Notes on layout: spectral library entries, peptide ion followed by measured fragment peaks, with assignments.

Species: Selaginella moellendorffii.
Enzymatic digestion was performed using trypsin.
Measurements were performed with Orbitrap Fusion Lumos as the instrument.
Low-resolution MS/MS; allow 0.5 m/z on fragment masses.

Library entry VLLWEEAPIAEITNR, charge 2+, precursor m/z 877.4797
525.49	10	?
544.47	15	?
622.20	10	y11++
625.58	7	?
631.21	53	?
632.24	20	?
703.62	10	y6
715.13	11	y12++
728.55	7	?
730.70	13	?
738.46	13	?
755.73	100	?
756.68	24	?
759.82	8	?
770.60	12	b6
771.72	11	?
777.35	34	?
778.20	7	?
787.61	38	?
788.62	14	?
813.54	7	a7
814.40	8	?
821.20	12	?
823.41	8	?
841.61	41	b7
842.54	13	b7 13C
853.74	15	?
856.23	18	?
858.86	10	?
859.77	20	?
868.38	9	?
913.73	76	y8
914.74	21	y8 13C
966.76	19	y9-H2O
967.73	12	y9-H2O 13C
984.82	32	y9
985.84	8	y9 13C
1015.77	13	?
1016.86	10	?
1023.73	12	?
1049.84	19	?
1050.90	13	?
1051.82	7	?
1102.73	9	?
1113.92	24	y10
1114.77	9	y10 13C
1122.84	9	b10
1128.92	13	?
1129.95	11	?
1158.03	38	?
1158.90	12	?
1164.92	11	?
1165.83	9	?
1224.92	11	?
1227.96	7	?
1242.88	22	y11
1243.88	11	y11 13C
1251.87	8	b11
1261.00	17	?
1262.01	14	?
1263.04	7	?
1265.84	9	?
1365.04	12	b12
1428.98	9	y12
Confidence in the match: 0.99

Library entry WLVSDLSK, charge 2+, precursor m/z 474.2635
233.28	4	?
255.28	5	?
261.17	5	?
272.29	14	a2
300.24	28	b2
322.56	5	?
347.28	4	y3
360.03	4	?
388.26	3	?
388.94	4	?
399.41	9	b3
415.42	14	?
424.40	7	?
426.41	3	?
438.22	5	?
439.26	4	?
440.37	5	?
443.43	4	?
447.41	5	?
452.20	6	?
453.59	5	?
456.23	19	?
457.16	13	?
458.38	5	?
461.31	8	?
462.67	6	?
464.53	21	?
465.81	100	?
466.74	5	?
467.79	6	?
493.86	5	?
501.85	4	?
506.67	4	?
534.39	13	?
547.23	5	?
548.54	24	?
549.33	15	?
550.34	6	?
553.23	4	?
558.88	4	?
560.33	10	?
574.88	4	?
578.12	4	?
582.58	7	?
585.55	7	?
597.34	4	?
601.51	6	b5
604.28	5	?
609.65	6	?
610.61	4	?
617.54	5	?
619.38	10	?
627.36	4	?
635.17	8	?
640.99	4	?
646.78	4	?
648.52	62	y6
649.44	62	?
650.18	4	?
686.52	4	?
688.51	25	?
720.64	8	?
734.58	9	?
761.60	8	y7
Confidence in the match: 0.98

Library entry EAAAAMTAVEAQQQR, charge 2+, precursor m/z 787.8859
511.37	12	?
554.37	12	?
559.46	29	y4
615.54	22	?
628.50	12	b7-H2O
630.56	53	y5
631.56	19	y5 13C
652.74	15	y12++
691.50	12	?
692.71	12	?
699.59	14	b8-H2O
717.61	17	b8
718.40	15	?
720.35	12	?
731.11	12	?
735.23	12	?
739.63	22	?
745.07	18	?
749.85	13	?
752.30	24	?
755.99	31	?
757.13	28	?
758.76	26	?
759.54	52	y6
760.61	36	?
761.84	19	?
762.58	16	?
764.74	25	?
766.91	12	?
767.95	19	?
769.66	77	?
770.72	100	?
771.87	66	?
774.22	28	?
775.80	32	?
778.17	19	?
779.11	56	prec-H2O++
779.91	24	?
816.60	18	b9
824.48	13	?
836.56	20	?
846.65	14	?
858.66	55	y7
859.66	40	?
860.49	17	?
891.10	14	?
908.30	14	?
929.73	30	y8
930.73	15	y8 13C
945.91	23	?
946.60	12	?
962.54	19	?
997.35	18	?
1013.70	12	y9-NH3
1017.72	21	?
1020.22	12	?
1030.76	18	y9
1031.72	22	?
1129.69	22	?
1144.75	18	b12
1161.83	13	y10
1230.77	17	?
1232.87	13	y11
1233.84	14	?
Confidence in the match: 0.99

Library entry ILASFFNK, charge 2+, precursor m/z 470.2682
199.26	11	a2
226.00	1	?
227.20	17	b2
228.31	2	?
298.42	3	b3
323.89	1	?
333.30	5	?
334.28	1	?
357.36	1	?
368.01	2	?
382.08	3	?
385.25	1	?
408.41	3	y3
417.40	2	?
446.45	3	?
447.56	2	?
452.17	4	?
452.96	5	?
455.40	2	?
457.76	1	?
461.13	15	prec-H2O++
461.93	9	?
463.51	3	?
464.53	1	?
482.26	2	?
504.61	1	?
514.54	1	?
532.46	2	b5
538.24	3	?
539.05	2	?
549.63	2	?
555.42	4	y4
556.50	1	y4 13C
559.77	1	?
575.51	4	?
582.47	2	?
590.76	4	?
591.44	2	?
598.46	2	?
603.44	2	?
604.65	1	?
605.53	1	?
639.23	2	?
640.10	2	?
642.46	12	y5
643.47	6	y5 13C
646.57	2	?
647.49	2	?
649.48	1	?
656.07	2	?
695.59	2	?
696.57	1	?
713.53	100	y6
714.51	46	y6 13C
715.50	1	?
793.58	1	?
794.68	1	?
826.60	9	y7
827.67	3	y7 13C
Confidence in the match: 0.99